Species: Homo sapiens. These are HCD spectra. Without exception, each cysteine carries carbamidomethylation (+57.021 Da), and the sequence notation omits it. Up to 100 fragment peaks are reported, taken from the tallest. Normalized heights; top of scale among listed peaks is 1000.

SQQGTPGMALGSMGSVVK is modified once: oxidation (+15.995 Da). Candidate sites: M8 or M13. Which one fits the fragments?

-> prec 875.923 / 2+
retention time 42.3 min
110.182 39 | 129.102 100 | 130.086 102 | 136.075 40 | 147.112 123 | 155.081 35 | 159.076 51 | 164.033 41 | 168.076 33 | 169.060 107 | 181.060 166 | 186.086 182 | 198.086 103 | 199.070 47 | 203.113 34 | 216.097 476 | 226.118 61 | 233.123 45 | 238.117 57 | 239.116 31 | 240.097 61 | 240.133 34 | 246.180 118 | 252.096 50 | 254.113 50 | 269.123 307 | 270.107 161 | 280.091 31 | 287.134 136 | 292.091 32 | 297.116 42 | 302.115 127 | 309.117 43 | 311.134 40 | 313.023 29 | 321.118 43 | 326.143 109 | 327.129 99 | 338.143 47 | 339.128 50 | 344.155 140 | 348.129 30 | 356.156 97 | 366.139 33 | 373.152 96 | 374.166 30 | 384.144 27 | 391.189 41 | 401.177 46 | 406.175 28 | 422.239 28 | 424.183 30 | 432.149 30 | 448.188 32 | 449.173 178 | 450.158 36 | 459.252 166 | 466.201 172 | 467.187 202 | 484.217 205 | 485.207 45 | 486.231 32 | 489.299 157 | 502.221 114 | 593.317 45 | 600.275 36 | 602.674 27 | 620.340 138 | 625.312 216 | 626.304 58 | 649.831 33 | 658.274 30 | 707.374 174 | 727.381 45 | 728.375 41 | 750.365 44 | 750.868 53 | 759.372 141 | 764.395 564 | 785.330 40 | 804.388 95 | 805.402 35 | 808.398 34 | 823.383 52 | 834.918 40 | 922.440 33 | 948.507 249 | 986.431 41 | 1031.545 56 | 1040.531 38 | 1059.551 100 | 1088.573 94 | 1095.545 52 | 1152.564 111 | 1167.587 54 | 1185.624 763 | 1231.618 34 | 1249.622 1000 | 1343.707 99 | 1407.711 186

Assigned site M8: SQQGTPGM[+15.9949]ALGSMGSVVK. Compatible with y7 at 707.374, y8 at 764.395 and y10 at 948.507: M8. Not compatible: M13.

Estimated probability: 0.99
Peak annotations:
y1: 147.11
y2: 246.18
y5: 489.30
y6: 620.34
y7: 707.37
y8: 764.40
y10: 948.51
y11: 1095.55
y12: 1152.56
y13: 1249.62
y13++: 625.31
y15: 1407.71
b2: 216.10
b3: 344.16
b4: 401.18
b5: 502.22
y1-H2O: 129.10
y1-NH3: 130.09
y11-CH4SO: 1031.55
y12-CH4SO: 1088.57
y13-CH4SO: 1185.62
y13-H2O: 1231.62
y13-CH4SO++: 593.32
y16-H2O++: 759.37
b2-H2O: 198.09
b2-NH3: 199.07
b3-H2O: 326.14
b3-NH3: 327.13
b4-NH3: 384.14
b5-H2O: 484.22
b8-H2O: 785.33
internal-PG: 155.08
internal-GT: 159.08
internal-QG: 186.09
internal-QGT-H2O: 269.12
internal-QGT: 287.13
internal-PGM[+15.9949]: 302.12
internal-PGM[+15.9949]A: 373.15